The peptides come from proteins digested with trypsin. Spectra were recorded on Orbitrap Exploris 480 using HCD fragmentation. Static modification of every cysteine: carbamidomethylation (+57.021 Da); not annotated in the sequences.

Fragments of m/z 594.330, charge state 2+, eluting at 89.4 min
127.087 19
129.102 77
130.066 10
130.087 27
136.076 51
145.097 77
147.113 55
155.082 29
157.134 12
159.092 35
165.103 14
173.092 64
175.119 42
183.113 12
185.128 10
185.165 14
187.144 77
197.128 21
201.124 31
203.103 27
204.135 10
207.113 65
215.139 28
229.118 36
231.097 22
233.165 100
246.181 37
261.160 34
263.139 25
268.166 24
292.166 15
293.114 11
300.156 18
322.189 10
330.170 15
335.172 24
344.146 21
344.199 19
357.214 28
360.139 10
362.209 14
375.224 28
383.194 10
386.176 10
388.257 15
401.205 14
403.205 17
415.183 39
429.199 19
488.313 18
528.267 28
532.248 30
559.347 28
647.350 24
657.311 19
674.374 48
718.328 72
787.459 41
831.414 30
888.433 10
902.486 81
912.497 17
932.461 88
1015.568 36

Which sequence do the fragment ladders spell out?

The precursor ion at m/z 594.330 carries charge 2+, so its neutral mass is 1186.645 Da.

y ions read from the C-terminal end; the starting point is water plus a proton (19.018):
y1 147.113: +128.095 = K
y2 246.181: +99.068 = V
y3 375.224: +129.043 = E
y4 488.313: +113.089 = L/I
y5 559.347: +71.034 = A
y6 674.374: +115.027 = D
y7 787.459: +113.085 = L/I
y8 902.486: +115.027 = D
y9 1015.568: +113.082 = L/I
How far from the last y ion to MH+? 172.08 = a gap (could be A + T, in either order)

b series, N-terminal residue first, counted from a proton (1.007):
b2 173.092: +172.085 = a gap (could be A + T, in either order)
b4 401.205: +228.113 = a gap (could be D + L/I, or E + V, or M + P, in either order)

Putting the steps together: [172.085 Da]LDLDALEVK. This is not a full sequence. L is written for L/I.

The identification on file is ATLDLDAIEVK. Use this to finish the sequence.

Gap 172.085 -> AT (172.085)
Peptide mass: 1186.645 Da (calculated).

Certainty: 99%
Annotated peaks:
m/z 902.486: y(8)
m/z 129.102: y(1)-H2O
m/z 145.097: a(2)
m/z 173.092: b(2)
m/z 147.113: y(1)
m/z 674.374: y(6)
m/z 787.459: y(7)
m/z 415.183: internal-DLDA
m/z 246.181: y(2)
m/z 1015.568: y(9)
m/z 155.082: b(2)-H2O
m/z 559.347: y(5)
m/z 375.224: y(3)
m/z 357.214: y(3)-H2O
m/z 130.087: y(1)-NH3
m/z 268.166: b(3)-H2O
m/z 344.146: internal-DLD
m/z 429.199: internal-DAIE
m/z 488.313: y(4)
m/z 300.156: internal-LDA
m/z 330.170: internal-TLD
m/z 401.205: b(4)
m/z 383.194: b(4)-H2O